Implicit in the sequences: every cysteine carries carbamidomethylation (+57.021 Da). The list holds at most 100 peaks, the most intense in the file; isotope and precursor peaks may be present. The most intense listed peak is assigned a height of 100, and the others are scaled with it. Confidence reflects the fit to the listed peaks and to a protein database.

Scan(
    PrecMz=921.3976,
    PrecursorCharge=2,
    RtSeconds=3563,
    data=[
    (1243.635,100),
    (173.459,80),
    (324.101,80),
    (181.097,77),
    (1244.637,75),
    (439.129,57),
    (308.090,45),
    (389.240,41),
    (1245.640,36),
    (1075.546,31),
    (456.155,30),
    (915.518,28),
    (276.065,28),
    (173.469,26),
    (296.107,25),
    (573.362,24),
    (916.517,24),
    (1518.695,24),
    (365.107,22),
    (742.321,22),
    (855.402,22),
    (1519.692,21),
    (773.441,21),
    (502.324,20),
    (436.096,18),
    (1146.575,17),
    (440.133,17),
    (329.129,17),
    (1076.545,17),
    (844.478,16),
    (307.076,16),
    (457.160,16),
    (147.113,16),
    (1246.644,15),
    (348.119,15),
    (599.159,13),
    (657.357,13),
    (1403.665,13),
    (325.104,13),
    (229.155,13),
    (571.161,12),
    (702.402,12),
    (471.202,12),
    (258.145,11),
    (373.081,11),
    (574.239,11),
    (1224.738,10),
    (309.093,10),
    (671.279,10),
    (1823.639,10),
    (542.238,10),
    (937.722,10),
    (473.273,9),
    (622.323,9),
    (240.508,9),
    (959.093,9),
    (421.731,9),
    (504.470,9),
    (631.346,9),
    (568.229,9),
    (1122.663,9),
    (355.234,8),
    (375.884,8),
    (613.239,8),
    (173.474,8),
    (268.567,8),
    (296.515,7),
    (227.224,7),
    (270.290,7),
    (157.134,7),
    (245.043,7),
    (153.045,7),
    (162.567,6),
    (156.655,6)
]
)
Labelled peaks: 1243.635 y(12), 324.101 b(2), 1244.637 y(12) iso1, 439.129 b(3), 389.240 y(3), 1245.640 y(12) iso2, 1075.546 y(10), 915.518 y(9), 276.065 CD internal, 296.107 a(2), 573.362 y(5), 916.517 y(9) iso1, 1518.695 y(14), 1519.692 y(14) iso1, 773.441 y(7), 502.324 y(4), 436.096 CDC internal, 1146.575 y(11), 440.133 b(3) iso1, 329.129 CPA internal, 1076.545 y(10) iso1, 844.478 y(8), 147.113 y(1), 1246.644 y(12) iso3, 599.159 b(4), 1403.665 y(13), 325.104 b(2) iso1, 571.161 a(4), 702.402 y(6), 471.202 PACAA internal, 258.145 y(2)-H2O, 542.238 PACAAA internal, 622.323 y(12)(2+)
Rank 1: YCDCPACAAAEAILEK
Confidence: 99%
Could also be: none in contention
Modified residues: only the fixed ones; Precursor mass error: +0.7 ppm; Share of listed intensity explained: 58%; Backbone bonds with an ion: 13 of 15; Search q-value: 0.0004; Observed mass: 1840.781 Da; Stretches of unproven order: Y1-C2, L14-E15

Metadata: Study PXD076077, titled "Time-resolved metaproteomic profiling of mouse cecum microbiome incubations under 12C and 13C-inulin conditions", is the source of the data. Digestion was done with trypsin. The instrument was Orbitrap Fusion, and the fragmentation method was HCD.